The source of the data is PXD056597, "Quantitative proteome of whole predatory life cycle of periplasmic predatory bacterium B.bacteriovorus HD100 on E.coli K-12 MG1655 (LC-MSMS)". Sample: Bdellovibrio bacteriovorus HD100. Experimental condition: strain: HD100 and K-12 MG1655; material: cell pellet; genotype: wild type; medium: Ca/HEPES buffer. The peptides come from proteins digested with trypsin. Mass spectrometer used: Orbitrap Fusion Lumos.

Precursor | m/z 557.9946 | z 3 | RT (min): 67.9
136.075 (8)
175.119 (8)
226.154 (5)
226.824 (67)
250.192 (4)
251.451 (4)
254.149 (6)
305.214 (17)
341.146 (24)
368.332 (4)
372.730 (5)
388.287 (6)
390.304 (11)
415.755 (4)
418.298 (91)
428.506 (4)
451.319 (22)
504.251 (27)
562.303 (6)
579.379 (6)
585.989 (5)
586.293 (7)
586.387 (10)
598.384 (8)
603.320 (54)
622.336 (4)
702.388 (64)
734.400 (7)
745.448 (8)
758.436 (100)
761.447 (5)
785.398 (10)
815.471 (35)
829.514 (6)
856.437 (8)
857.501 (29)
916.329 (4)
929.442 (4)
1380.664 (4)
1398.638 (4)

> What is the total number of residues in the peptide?
13 residues in total.

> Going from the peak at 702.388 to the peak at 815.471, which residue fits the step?
The gap amounts to 113.083; the matching residue is leucine or isoleucine (L/I) at residue mass 113.084.

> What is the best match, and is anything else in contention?
[TMTpro]-IPAGDVLVVNNTR (firm)

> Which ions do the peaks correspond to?
175.119 = y1+, 305.214 = tag ion, 341.146 = internal-PAGD, 390.304 = a1+, 418.298 = b1+, 504.251 = y4+, 586.293 = y5-NH3+, 586.387 = b3+, 603.320 = y5+, 702.388 = y6+, 758.436 = b5+, 815.471 = y7+, 857.501 = b6+